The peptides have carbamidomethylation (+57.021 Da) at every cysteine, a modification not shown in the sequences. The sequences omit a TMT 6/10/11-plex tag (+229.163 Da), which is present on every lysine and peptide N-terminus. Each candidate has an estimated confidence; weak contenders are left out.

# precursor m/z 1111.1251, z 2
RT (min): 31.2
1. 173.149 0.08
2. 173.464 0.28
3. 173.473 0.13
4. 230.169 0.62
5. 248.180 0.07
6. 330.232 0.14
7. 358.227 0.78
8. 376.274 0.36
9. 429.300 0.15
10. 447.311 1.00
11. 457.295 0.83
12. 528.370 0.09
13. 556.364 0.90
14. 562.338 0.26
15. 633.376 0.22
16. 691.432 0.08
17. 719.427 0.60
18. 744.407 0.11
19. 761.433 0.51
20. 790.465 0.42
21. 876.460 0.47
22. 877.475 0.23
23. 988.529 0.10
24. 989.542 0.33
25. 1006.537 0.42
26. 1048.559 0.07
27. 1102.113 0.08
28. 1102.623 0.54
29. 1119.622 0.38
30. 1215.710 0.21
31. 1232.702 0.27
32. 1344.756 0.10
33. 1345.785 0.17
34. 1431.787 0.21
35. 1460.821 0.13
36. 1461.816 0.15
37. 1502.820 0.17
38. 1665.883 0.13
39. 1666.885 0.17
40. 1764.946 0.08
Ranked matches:
  QVVYASEILIDQADAK (prob. 99%)
Modifications: only the fixed ones; Molecular formula: C94[13C]8H167N21[15N]2O31; Mass error: -2.3 ppm; Matched intensity: 93%; Bond coverage: 15 of 15; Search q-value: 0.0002; Taxon: Chaetomium thermophilum; Observed mass: 2220.236 Da; Residues whose order the peaks leave open: none
Interpreted peaks: y2 447.311, b3 556.364, b2 457.295, b1 358.227, whole tag 230.169, b4 719.427, y8 1102.623, y5 761.433, y6 876.460, b7 1006.537, b5 790.465, b8 1119.622, y1 376.274, y7 989.542, b9 1232.702, y3 562.338, y4 633.376, y9 1215.710, y11 1431.787, b10 1345.785, y12 1502.820, y13 isotope 1666.885, a2 429.300, b11 isotope 1461.816, a1 330.232, b11 1460.821, y13 1665.883, y5-NH3 744.407, b7-H2O 988.529, y10 1344.756, a3 528.370, a4 691.432, p-H2O++ 1102.113, y14 1764.946

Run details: Taxonomy: Thermochaetoides thermophila. Digestion: trypsin. Instrument used: Q Exactive Plus. Fragmentation used: HCD.